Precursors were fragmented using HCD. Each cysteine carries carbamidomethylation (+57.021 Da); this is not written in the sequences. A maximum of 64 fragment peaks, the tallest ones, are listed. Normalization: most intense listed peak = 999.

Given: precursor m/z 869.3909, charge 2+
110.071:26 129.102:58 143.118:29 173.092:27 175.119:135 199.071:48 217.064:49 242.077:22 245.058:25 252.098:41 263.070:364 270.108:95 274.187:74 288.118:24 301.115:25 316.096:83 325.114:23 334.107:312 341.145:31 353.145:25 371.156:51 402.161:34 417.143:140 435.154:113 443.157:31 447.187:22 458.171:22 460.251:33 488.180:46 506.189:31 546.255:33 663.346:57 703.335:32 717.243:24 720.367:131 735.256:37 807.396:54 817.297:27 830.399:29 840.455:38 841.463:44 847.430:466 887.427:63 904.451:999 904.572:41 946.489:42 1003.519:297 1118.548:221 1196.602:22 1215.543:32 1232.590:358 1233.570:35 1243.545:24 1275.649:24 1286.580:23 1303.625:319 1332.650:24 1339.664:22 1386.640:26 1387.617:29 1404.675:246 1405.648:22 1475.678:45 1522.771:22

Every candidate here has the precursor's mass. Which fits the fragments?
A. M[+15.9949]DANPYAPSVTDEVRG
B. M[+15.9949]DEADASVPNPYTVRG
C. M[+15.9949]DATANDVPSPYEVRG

M[+15.9949]DATANDVPSPYEVRG, option C. The b and y ion matches total 4 for A, 2 for B and 14 for C.

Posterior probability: 99%
Identified fragments: [(904.451, "y8"), (263.070, "b2"), (1232.590, "y11"), (1303.625, "y12"), (334.107, "b3"), (1003.519, "y9"), (1404.675, "y13"), (1118.548, "y10"), (417.143, "b4-H2O"), (720.367, "y6"), (435.154, "b4"), (270.108, "b3-CH4SO"), (316.096, "b3-H2O"), (887.427, "y8-NH3"), (807.396, "y7"), (371.156, "b4-CH4SO"), (199.071, "b2-CH4SO"), (488.180, "b5-H2O"), (735.256, "b7"), (402.161, "internal-TAND"), (460.251, "y4"), (703.335, "y6-NH3"), (506.189, "b5"), (817.297, "b8-NH3"), (173.092, "internal-AT"), (245.058, "b2-H2O"), (301.115, "internal-AND"), (288.118, "internal-DAT")]